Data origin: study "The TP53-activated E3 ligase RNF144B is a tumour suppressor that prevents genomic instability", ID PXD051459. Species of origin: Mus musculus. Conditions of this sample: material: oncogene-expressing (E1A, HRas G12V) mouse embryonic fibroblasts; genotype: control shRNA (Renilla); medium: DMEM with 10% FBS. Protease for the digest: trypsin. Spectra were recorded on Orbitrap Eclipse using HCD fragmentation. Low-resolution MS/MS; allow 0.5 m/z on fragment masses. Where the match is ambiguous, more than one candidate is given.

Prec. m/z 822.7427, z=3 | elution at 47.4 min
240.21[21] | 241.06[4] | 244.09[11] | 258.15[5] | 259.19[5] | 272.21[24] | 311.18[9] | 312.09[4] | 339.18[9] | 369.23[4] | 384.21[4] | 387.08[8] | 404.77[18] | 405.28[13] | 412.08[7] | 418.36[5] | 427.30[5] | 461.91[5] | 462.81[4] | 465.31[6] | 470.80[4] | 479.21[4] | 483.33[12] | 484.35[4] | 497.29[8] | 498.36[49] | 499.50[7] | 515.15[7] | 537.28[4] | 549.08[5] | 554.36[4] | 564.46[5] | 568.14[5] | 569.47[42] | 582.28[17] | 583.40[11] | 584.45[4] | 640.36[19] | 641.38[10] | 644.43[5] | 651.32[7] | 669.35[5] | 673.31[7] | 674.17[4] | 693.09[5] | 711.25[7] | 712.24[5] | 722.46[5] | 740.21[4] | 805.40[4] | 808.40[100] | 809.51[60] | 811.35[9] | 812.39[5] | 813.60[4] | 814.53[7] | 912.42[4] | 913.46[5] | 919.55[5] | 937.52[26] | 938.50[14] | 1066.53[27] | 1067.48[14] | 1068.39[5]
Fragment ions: b3 = 244.09 | y2 = 272.21 | y8^2 = 404.77 | b6-H2O = 465.31 | b6 = 483.33 | b6 iso1 = 484.35 | y4 = 498.36 | y4 iso1 = 499.50 | y5 = 569.47 | b7 = 582.28 | y6 = 640.36 | y6 iso1 = 641.38 | b8-H2O = 651.32 | b8 = 669.35 | y7 = 711.25 | b9-H2O = 722.46 | y8 = 808.40 | y8 iso1 = 809.51 | b10 = 811.35 | b10 iso1 = 812.39 | b11 = 912.42 | y9-H2O = 919.55 | y9 = 937.52 | y9 iso1 = 938.50 | y10 = 1066.53 | y10 iso1 = 1067.48
Rank 1: TAAPAAVSAATTTSAQEEPAAAPEPR [high]
Elemental formula: C103H168N30O40 | Calculated mass: 2465.2034 Da | Precursor mass error: +1.2 ppm | Cleavages seen: 14 of 25 | Taxon: Mus musculus | Precursor neutral mass: 2465.206 Da | Cleavage: one end was not made by the enzyme | Residues the ladder does not order: T1-A3, P4-A6, T12-Q16, P23-E24, P25-R26